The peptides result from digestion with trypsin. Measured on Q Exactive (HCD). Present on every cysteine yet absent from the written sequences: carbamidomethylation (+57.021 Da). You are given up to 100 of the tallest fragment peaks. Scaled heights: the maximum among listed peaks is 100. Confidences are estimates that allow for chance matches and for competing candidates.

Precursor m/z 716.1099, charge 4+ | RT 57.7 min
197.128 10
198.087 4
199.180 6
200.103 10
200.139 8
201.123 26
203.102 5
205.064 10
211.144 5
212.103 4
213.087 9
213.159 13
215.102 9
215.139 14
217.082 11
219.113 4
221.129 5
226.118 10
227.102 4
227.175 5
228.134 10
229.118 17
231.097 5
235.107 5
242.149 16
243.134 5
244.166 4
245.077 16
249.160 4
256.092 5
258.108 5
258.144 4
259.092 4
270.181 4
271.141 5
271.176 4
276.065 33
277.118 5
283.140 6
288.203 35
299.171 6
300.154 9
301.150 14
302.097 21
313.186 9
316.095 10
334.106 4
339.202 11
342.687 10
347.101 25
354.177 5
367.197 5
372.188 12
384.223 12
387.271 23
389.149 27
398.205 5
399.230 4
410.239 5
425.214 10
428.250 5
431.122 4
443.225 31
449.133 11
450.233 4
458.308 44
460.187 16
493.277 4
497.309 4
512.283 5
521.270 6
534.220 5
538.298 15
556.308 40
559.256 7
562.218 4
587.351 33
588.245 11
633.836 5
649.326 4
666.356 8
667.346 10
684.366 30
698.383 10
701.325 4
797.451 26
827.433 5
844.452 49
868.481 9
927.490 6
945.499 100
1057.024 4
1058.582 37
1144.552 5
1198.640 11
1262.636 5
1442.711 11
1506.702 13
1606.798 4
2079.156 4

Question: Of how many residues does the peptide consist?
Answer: 26 residues long.

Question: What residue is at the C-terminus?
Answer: Arginine, written R.

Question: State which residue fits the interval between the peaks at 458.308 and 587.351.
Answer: Difference 129.043, in line with glutamate (E) (residue mass 129.043).

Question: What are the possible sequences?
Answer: TAQAALQIACDLVDEGM(+15.99)ITEQEAVLR - 0.99

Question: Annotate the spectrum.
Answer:
y8: 945.499
y7: 844.452
y4: 458.308
b6: 556.308
y9: 1058.582
y2: 288.203
internal CD: 276.065
y5: 587.351
b5: 443.225
b7: 684.366
internal CDL: 389.149
b8: 797.451
internal DL-CO: 201.123
internal ACD: 347.101
y3: 387.271
internal DEG: 302.097
internal DL: 229.118
internal LQ: 242.149
internal IACD: 460.187
internal DE: 245.077
b6-H2O: 538.298
b3: 301.150
internal IT: 215.139
y13: 1506.702
internal LV: 213.159
internal QAAL: 384.223
b4: 372.188
internal DEGM(+15.99): 449.133
y11-CH4SO: 1198.640
y13-CH4SO: 1442.711
internal DE-CO: 217.082
b5-H2O: 425.214
internal AQ: 200.103
y6-NH3: 698.383
b7-NH3: 667.346
internal GM(+15.99): 205.064
internal IT-H2O: 197.128
internal EGM(+15.99)-H2O: 316.095
b9: 868.481
internal VD: 215.102
internal TE-H2O: 213.087
internal ALQ: 313.186
internal EAV: 300.154
b7-H2O: 666.356
b3-H2O: 283.140
y8-H2O: 927.490
y20-H2O^2+: 1144.552
internal AQA: 271.141
y11: 1262.636
b4-H2O: 354.177
internal EQ: 258.108
internal TE: 231.097
internal TE-CO: 203.102
y2-NH3: 271.176
internal EGM(+15.99): 334.106